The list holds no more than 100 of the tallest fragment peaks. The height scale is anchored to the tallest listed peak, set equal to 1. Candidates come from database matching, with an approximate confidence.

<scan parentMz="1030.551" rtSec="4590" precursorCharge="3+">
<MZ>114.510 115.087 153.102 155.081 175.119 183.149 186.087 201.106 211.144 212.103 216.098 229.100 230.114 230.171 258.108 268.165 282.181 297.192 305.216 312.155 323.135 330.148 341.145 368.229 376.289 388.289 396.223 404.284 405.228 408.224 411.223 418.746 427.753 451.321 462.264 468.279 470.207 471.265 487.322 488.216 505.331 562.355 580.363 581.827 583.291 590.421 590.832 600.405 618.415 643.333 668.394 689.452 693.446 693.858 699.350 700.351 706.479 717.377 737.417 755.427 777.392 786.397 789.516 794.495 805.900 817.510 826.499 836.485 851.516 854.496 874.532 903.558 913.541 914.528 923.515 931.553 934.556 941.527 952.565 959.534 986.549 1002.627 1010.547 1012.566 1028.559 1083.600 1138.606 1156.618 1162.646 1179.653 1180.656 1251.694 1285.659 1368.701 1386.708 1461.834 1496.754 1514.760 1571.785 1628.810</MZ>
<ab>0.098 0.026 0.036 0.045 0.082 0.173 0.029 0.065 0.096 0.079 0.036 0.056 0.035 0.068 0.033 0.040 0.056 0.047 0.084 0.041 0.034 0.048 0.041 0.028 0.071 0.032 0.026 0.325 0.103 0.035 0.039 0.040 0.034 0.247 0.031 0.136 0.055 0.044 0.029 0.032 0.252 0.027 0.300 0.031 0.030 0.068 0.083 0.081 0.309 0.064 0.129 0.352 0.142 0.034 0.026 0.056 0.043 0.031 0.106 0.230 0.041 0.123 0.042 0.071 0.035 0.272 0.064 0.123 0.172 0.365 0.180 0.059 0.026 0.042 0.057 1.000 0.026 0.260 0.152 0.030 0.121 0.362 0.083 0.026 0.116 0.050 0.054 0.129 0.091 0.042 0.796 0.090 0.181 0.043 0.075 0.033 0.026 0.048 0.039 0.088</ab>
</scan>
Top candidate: (+304.21)-YLSSVSSQETQGGPLAPMTGTIEK(+304.21)
Conf.: almost certain
PTMs: a TMTpro tag on the N-terminus and a TMTpro tag on K24; Calculated monoisotopic mass: 3088.6248 Da; Matched intensity: 52%; Bond coverage: 21 of 23; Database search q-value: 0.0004; Protein match: Methylcrotonoyl-CoA carboxylase subunit alpha, mitochondrial (MCCC1, Q96RQ3); Position in protein: 636-659; Order not shown by the fragments: L2-S3, P14-L15
Assigned peaks: internal-GP 155.081, internal-PL-CO 183.149, internal-QG 186.087, internal-PM-CO 201.106, internal-PL 211.144, internal-GGP 212.103, internal-SQ 216.098, internal-PM 229.100, internal-TQ 230.114, internal-QE 258.108, internal-GPL 268.165, internal-PLA 282.181, intact tag 305.216, internal-PMT 330.148, y1 451.321, b1 468.279, internal-PMTGT 488.216, y2-H2O 562.355, y2 580.363, y8-H2O²⁺ 581.827, y8²⁺ 590.832, b3 668.394, y3 693.446, b4-H2O 737.417, b4 755.427, y4 794.495, a5 826.499, b5-H2O 836.485, y5 851.516, b5 854.496, b6-H2O 923.515, y6-H2O 934.556, b6 941.527, y6 952.565, b7-H2O 1010.547, b7 1028.559, y7 1083.600, b8-H2O 1138.606, b8 1156.618, y8-H2O 1162.646, y8 1180.656, y9 1251.694, b9 1285.659, b10-H2O 1368.701, b10 1386.708, y11 1461.834, b11-H2O 1496.754, b11 1514.760, b12 1571.785, b13 1628.810

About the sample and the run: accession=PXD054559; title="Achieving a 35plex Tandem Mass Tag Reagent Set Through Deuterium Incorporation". The biological material was derived from Homo sapiens. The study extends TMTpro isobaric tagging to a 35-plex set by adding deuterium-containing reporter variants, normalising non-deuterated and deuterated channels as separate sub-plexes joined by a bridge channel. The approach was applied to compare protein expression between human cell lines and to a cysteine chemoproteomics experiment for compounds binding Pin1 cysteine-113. enzyme=trypsin. Precursor fragmentation: HCD.